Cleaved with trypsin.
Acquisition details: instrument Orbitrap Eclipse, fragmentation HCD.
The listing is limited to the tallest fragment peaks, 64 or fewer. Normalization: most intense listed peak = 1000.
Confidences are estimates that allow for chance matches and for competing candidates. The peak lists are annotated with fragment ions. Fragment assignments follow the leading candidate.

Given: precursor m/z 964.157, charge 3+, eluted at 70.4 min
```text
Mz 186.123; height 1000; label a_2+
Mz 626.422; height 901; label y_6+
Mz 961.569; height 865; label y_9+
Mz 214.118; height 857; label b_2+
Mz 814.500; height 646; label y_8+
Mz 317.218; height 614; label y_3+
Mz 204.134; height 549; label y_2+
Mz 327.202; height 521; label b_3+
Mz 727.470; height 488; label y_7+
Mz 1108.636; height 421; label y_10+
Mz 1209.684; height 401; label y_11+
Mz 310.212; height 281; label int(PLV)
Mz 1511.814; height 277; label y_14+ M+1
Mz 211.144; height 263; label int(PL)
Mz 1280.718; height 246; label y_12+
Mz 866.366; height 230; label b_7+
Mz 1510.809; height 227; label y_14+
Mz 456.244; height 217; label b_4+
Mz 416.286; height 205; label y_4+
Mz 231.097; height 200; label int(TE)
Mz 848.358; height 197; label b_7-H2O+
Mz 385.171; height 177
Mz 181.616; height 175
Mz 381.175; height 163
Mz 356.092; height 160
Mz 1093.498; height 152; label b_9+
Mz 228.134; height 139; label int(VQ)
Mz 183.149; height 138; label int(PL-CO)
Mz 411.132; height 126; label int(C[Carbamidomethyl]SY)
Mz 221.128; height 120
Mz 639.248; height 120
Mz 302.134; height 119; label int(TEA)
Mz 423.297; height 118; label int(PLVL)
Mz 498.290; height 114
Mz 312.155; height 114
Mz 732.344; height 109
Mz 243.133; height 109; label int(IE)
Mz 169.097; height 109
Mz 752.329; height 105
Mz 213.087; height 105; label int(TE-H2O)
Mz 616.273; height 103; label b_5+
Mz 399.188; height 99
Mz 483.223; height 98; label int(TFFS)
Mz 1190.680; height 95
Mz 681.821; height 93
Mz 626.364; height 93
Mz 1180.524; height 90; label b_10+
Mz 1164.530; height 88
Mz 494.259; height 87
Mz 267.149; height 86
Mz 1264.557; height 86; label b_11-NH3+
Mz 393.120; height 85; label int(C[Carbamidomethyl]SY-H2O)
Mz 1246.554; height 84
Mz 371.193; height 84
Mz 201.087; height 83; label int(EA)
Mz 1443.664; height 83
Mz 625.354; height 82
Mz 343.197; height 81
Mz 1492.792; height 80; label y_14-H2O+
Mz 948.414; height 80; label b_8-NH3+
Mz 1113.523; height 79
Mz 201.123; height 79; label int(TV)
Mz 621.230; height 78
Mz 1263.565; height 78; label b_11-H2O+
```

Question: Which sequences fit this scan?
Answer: NVIEC[Carbamidomethyl]SYVQSTVTEATFFSTPLVLGK (0.99)

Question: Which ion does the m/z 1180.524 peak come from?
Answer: That peak, m/z 1180.524, is b_10+: the first 10 residues (NVIECSYVQS), charge 1+.

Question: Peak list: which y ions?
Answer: y2, y3, y4, y6, y7, y8, y9, y10, y11, y12 and y14.